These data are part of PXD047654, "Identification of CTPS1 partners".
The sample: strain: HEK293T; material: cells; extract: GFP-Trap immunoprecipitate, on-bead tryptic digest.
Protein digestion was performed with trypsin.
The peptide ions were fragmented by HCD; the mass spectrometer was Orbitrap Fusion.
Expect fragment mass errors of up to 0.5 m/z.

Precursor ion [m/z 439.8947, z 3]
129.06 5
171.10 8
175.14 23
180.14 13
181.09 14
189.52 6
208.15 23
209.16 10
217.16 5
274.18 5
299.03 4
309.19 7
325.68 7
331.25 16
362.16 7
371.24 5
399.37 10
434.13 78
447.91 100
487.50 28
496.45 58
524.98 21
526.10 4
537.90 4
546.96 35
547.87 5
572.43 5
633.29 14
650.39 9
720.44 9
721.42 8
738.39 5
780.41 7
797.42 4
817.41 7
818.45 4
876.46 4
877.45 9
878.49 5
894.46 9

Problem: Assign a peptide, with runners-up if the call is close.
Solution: QPTPPFFGRDR [99%]

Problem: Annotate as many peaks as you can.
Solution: 175.14 y1, 650.39 y5, 894.46 y7, 447.91 y7^2, 496.45 y8^2, 331.25 y8^3, 546.96 y9^2, 572.43 b10^2, 633.29 y5-17, 780.41 y6-17, 876.46 y7-18, 877.45 y7-17, 487.50 y8-18^2, 537.90 y9-18^2, 208.15 b2-18, 309.19 b3-18, 399.37 y6^2 or b7-18^2, 434.13 precursor-18^3, 878.49 y7-17 iso1

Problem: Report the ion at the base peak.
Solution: For m/z 447.91, the assignment is y7^2: the last 7 residues (PFFGRDR), charge 2+.

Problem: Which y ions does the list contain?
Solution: y1, y5, y7, y8 and y9.

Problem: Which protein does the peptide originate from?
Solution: RNA-binding protein 14 (RBM14, Q96PK6), residues 204 to 214.